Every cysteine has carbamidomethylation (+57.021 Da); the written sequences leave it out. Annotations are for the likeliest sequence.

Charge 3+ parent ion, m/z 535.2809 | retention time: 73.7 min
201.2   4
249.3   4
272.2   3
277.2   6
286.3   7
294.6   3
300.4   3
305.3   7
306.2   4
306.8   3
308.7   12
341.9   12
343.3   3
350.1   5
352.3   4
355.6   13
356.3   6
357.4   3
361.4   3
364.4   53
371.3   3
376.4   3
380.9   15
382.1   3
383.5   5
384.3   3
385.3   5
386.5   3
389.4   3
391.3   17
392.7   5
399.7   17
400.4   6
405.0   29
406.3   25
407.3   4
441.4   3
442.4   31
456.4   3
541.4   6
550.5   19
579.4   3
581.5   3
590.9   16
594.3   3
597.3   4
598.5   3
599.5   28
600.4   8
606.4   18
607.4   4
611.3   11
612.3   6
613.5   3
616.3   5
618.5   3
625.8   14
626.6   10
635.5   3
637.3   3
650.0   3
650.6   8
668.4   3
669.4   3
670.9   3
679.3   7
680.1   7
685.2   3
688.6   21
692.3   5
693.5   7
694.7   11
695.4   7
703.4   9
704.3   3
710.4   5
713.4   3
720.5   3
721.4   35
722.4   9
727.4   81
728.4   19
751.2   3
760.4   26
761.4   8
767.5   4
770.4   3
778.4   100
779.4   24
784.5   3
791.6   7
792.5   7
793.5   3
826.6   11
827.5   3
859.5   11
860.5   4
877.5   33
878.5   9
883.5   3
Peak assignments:
y3	305.3
y4	406.3
y6	606.4
y7	721.4
y8	778.4
y9	877.5
y13(2+)	688.6
b3	385.3
b5	599.5
b6	727.4
b6(2+)	364.4
b7	826.6
b8	883.5
b8(2+)	442.4
b10(2+)	550.5
b12(2+)	650.6
y7-18	703.4
y8-18	760.4
y8-18(2+)	380.9
y9-18	859.5
b7-18(2+)	405.0
b11-18(2+)	590.9
y4 iso1	407.3
b5 iso1	600.4
y6 iso1	607.4
y7 iso1	722.4
b6 iso1	728.4
y8-18 iso1	761.4
y8 iso1	779.4
b7 iso1	827.5
y9 iso1	878.5
Proposed sequence: DIRDVQVGDTVTSAK, very strong, 99%
Molecular formula: C66H114N20O26 | Calculated mass: 1602.8213 Da | Share of listed intensity explained: 65% | Neutral mass: 1602.821 Da | Stretches of unproven order: D1-I2, D4-V5, S13-K15

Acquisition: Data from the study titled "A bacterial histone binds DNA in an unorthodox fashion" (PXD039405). The study tests whether the histone-fold protein Bd0055 is an abundant chromatin component in the predatory bacterium Bdellovibrio bacteriovorus. Label-free proteomics was done on whole cell extracts of attack-phase cells and on sucrose-gradient fractions (soluble top fraction versus nucleoid fraction) to measure protein abundance and nucleoid enrichment. This deposit holds whole cell extract runs and top-fraction runs, each in duplicate. Enzyme used for proteolysis: trypsin. Fragmented using CID. Fragment m/z values are accurate only to about 0.5.